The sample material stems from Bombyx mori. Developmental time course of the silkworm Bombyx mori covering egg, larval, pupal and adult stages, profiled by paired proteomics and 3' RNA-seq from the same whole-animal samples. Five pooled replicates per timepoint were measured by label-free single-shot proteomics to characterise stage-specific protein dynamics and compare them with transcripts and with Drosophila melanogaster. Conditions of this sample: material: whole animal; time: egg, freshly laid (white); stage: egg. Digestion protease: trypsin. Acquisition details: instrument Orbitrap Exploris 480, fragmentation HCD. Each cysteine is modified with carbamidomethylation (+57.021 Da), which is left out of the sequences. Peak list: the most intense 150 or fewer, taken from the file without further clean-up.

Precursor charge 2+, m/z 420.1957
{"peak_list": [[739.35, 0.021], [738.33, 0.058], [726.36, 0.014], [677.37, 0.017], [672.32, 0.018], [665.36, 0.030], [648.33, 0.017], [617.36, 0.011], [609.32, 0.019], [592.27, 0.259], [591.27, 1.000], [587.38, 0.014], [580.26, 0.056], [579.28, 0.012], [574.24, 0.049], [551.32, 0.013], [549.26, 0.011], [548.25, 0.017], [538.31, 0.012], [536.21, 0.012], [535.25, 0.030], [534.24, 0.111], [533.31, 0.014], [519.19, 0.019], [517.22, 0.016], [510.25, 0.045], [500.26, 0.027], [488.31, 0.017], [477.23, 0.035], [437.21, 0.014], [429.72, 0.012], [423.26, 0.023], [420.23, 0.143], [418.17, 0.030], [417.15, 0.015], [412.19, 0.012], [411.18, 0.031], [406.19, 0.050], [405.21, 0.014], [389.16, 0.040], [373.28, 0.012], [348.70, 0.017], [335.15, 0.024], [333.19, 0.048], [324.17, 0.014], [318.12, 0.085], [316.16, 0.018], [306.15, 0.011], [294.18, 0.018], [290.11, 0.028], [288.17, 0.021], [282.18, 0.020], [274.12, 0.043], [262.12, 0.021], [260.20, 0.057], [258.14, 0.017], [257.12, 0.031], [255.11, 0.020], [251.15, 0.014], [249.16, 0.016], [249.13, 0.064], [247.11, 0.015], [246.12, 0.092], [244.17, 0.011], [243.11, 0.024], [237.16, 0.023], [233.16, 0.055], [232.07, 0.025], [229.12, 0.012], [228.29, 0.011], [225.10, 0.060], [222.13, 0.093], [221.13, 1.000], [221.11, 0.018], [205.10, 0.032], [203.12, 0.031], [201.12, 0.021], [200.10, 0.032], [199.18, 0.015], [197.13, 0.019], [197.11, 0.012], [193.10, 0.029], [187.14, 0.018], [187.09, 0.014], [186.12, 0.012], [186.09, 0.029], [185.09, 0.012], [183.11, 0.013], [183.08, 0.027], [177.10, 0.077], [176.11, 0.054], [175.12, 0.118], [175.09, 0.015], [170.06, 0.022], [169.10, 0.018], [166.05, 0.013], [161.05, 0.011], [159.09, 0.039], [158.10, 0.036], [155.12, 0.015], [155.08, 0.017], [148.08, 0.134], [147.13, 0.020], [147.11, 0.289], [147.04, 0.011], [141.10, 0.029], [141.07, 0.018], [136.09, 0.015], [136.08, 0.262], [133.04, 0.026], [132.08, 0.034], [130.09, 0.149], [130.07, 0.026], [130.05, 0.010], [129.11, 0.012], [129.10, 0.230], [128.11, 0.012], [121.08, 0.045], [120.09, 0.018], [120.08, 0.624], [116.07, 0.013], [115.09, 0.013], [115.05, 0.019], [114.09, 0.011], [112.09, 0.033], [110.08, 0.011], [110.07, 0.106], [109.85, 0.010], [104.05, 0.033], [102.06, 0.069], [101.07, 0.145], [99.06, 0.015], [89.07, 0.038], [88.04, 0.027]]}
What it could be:
  TFGGAACR, probability 99%
Formula: C34H54N12O11S | Calculated mass: 838.3756 Da | Share of listed intensity explained: 53% | Cleavages seen: 7 of 7 | Protein match: Egg-specific protein (693022, Q17219) | Precursor neutral mass: 838.377 Da
Annotated peaks:
221.13,a2
591.27,y6
120.08,Imm-F
592.27,y6 isotope
175.12,y1
534.24,y5
222.13,a2 isotope
318.12,y2-NH3
177.10,internal-FG-CO
249.13,b2
738.33,y7
406.19,y3
574.24,y6-NH3
121.08,Imm-F isotope
389.16,y3-NH3
158.10,y1-NH3
477.23,y4
112.09,Imm-R-NH3
205.10,internal-FG
200.10,internal-GAA
257.12,internal-GGAA
411.18,p-H2O++
535.25,y5 isotope
133.04,Imm-C(cam)
232.07,internal-AC
335.15,y2
262.12,internal-FGG
115.05,internal-GG
517.22,y5-NH3
129.11,Imm-R